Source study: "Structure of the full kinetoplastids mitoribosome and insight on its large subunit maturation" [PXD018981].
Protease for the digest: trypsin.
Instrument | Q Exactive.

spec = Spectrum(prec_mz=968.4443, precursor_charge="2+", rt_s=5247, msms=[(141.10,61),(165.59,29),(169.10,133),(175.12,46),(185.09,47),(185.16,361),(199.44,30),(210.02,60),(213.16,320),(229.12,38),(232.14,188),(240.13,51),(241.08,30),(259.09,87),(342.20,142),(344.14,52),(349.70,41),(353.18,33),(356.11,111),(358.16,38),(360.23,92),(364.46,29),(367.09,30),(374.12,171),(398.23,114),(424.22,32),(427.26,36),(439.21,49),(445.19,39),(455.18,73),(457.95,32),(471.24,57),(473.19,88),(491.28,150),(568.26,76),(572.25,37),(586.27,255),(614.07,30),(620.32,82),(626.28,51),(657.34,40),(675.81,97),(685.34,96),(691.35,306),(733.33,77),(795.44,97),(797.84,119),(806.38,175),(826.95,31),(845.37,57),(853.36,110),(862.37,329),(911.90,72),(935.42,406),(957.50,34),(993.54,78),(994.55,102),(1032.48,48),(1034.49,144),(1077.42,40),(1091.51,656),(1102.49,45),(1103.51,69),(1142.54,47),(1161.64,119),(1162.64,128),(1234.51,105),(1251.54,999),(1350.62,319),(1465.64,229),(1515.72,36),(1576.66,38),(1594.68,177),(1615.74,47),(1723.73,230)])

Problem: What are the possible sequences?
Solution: LVEEDVC(cam)GVEDAEMKGR
Conf.: 99%

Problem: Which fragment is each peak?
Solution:
| m/z | ion |
|---|---|
| 175.12 | y1 |
| 232.14 | y2 |
| 360.23 | y3 |
| 491.28 | y4 |
| 620.32 | y5 |
| 691.35 | y6 |
| 806.38 | y7 |
| 935.42 | y8 |
| 1034.49 | y9 |
| 1091.51 | y10 |
| 1251.54 | y11 |
| 626.28 | y11++ |
| 1350.62 | y12 |
| 675.81 | y12++ |
| 1465.64 | y13 |
| 733.33 | y13++ |
| 1594.68 | y14 |
| 797.84 | y14++ |
| 1723.73 | y15 |
| 862.37 | y15++ |
| 911.90 | y16++ |
| 213.16 | b2 |
| 342.20 | b3 |
| 471.24 | b4 |
| 586.27 | b5 |
| 685.34 | b6 |
| 845.37 | b7 |
| 1576.66 | b14 |
| 1234.51 | y11-NH3 |
| 853.36 | y15-H2O++ |
| 568.26 | b5-H2O |
| 185.16 | a2 |
| 657.34 | a6 |
| 229.12 | VE internal |
| 241.08 | EE-H2O internal |
| 259.09 | EE internal |
| 344.14 | EDV internal |
| 356.11 | EED-H2O internal |
| 358.16 | VEE internal |
| 374.12 | EED internal |
| 473.19 | VEED internal |

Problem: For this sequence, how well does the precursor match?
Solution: Using the theoretical m/z of 968.4430, one obtains an error of +1.4 ppm.

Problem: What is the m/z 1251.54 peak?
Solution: The signal at m/z 1251.54 corresponds to y11, namely the last 11 residues (CGVEDAEMKGR), charge 1+.